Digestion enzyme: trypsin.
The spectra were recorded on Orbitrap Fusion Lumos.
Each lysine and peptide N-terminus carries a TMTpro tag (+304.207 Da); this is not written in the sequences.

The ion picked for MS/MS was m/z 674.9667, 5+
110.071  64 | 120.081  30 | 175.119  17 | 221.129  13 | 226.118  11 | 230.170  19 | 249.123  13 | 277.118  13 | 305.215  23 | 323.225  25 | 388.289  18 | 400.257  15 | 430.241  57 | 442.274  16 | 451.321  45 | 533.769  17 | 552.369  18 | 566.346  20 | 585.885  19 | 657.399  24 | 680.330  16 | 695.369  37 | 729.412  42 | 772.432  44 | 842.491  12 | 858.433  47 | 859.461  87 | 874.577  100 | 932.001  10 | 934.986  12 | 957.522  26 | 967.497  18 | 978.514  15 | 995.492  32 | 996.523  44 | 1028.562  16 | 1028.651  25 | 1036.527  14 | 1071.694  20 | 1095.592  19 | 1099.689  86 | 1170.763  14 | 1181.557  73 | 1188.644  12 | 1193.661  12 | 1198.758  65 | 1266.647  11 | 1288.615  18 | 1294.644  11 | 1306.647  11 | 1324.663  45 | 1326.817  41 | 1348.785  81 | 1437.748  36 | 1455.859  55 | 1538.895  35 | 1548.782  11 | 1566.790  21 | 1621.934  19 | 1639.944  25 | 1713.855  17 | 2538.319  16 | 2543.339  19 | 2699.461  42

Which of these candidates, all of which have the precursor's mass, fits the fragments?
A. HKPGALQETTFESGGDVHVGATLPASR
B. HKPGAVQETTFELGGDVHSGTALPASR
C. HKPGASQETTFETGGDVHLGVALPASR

B (HKPGAVQETTFELGGDVHSGTALPASR). Matched b and y fragment ions: 7 for A, 18 for B and 6 for C.

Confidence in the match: firm
Peak labels: 110.071 (immonium H) | 120.081 (immonium F) | 175.119 (y1) | 221.129 (internal TF-CO) | 226.118 (internal PGA) | 249.123 (internal TF) | 277.118 (internal FE) | 305.215 (cleaved tag) | 400.257 (b6+++) | 430.241 (y4) | 442.274 (b1) | 772.432 (y8) | 859.461 (y9) | 874.577 (b2) | 978.514 (y10-H2O) | 996.523 (y10) | 1028.651 (b4) | 1071.694 (a5) | 1095.592 (y11) | 1099.689 (b5) | 1170.763 (a6) | 1198.758 (b6) | 1306.647 (y14-H2O) | 1324.663 (y14) | 1326.817 (b7) | 1437.748 (y15) | 1455.859 (b8) | 1538.895 (b9-H2O) | 1548.782 (y16-H2O) | 1566.790 (y16) | 1639.944 (b10-H2O) | 1713.855 (y17)